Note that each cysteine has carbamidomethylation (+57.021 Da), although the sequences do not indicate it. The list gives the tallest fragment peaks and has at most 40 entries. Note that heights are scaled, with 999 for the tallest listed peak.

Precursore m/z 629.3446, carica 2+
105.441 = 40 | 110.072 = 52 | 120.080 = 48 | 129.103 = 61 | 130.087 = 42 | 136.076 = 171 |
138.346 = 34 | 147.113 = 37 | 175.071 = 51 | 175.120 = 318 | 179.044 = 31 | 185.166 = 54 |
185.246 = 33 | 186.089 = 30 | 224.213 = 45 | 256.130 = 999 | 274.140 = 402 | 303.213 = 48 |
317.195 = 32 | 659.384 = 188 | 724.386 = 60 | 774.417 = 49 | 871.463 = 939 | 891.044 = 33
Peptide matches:
* SSVIPDLNEKR | confident, 99%
PTMs: none | Elemental formula: C53H92N16O19 | Calculated mass: 1256.6725 Da | Precursor mass error: +1.7 ppm | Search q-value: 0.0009 | Source protein: Biotin carboxylase (SMACR_09567, A0A8S8ZG96) | Location: 1214-1224 | Protein's organism: Sordaria macrospora | Observed mass: 1256.675 Da
Peak annotations:
105.441 = 40 <?> | 110.072 = 52 <?> | 120.080 = 48 <?> | 129.103 = 61 <?> | 130.087 = 42 <?> | 136.076 = 171 <?> |
138.346 = 34 <?> | 147.113 = 37 <?> | 175.071 = 51 <b2> | 175.120 = 318 <y1> | 179.044 = 31 <?> | 185.166 = 54 <?> |
185.246 = 33 <?> | 186.089 = 30 <?> | 224.213 = 45 <?> | 256.130 = 999 <b3-H2O> | 274.140 = 402 <b3> | 303.213 = 48 <y2> |
317.195 = 32 <?> | 659.384 = 188 <y5> | 724.386 = 60 <?> | 774.417 = 49 <y6> | 871.463 = 939 <y7> | 891.044 = 33 <?>

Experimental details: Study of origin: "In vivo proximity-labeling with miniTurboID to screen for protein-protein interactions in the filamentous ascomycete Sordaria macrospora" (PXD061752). Sample: Sordaria macrospora. The sample: material: mycelium, biotin affinity-enriched proteins; medium: Biomalt maize medium. The enzyme used for digestion was trypsin. Run on Q Exactive HF. Where isotope peaks gave a fragment's charge, it was converted to its singly charged m/z.